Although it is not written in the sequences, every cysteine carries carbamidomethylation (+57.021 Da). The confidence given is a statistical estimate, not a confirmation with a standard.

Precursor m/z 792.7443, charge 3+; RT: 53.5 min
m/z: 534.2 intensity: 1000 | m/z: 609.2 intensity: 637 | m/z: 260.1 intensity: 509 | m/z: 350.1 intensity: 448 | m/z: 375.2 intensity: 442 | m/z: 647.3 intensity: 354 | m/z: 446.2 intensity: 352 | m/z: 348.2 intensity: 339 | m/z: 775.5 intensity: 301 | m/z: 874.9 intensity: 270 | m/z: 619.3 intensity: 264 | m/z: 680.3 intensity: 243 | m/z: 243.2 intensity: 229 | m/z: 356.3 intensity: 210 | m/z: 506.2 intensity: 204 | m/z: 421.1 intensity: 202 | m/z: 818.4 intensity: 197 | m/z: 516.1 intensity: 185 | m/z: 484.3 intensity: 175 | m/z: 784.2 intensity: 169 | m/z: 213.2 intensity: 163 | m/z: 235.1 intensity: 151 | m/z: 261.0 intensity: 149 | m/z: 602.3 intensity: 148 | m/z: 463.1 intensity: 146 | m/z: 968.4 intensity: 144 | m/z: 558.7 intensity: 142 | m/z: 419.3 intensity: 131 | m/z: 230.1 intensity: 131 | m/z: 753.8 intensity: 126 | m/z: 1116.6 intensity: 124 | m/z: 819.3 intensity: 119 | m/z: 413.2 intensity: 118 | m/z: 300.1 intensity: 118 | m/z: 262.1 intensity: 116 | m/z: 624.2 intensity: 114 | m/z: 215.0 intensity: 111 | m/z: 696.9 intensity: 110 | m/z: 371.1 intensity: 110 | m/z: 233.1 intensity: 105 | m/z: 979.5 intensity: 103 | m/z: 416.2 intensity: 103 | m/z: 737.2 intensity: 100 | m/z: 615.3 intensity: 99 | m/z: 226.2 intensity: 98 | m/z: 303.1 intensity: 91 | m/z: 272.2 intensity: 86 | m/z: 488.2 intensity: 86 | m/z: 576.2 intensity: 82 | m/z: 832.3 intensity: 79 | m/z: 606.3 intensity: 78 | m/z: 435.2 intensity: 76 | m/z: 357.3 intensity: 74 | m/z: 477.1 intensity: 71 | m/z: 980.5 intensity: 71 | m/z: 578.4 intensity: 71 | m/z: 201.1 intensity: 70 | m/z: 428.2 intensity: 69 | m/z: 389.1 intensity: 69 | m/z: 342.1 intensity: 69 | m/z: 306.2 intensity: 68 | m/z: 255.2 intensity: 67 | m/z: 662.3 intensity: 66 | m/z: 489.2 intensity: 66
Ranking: {"IVTQWIENYGGQLHLFQSSR": "fairly confident, 90%"}
Precursor error: +3.7 ppm
Intensity explained: 12%
Taxon: Bacillus subtilis
Neutral mass: 2375.211 Da
Annotation: 477.1 (y4); 624.2 (y5); 737.2 (y6); 615.3 (y11(2+)); 696.9 (y12(2+)); 753.8 (y13(2+)); 818.4 (y14(2+)); 874.9 (y15(2+)); 968.4 (y16(2+)); 213.2 (b2)

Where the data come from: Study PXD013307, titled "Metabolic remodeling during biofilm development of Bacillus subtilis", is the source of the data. Derived from Bacillus subtilis subsp. subtilis NCIB 3610 = ATCC 6051 = DSM 10. The sample: strain: NCIB 3610; material: pellicle biofilm cells; time: 32 h. Enzyme used for proteolysis: trypsin. Dissociation method: HCD. Expect fragment mass errors of up to 0.5 m/z.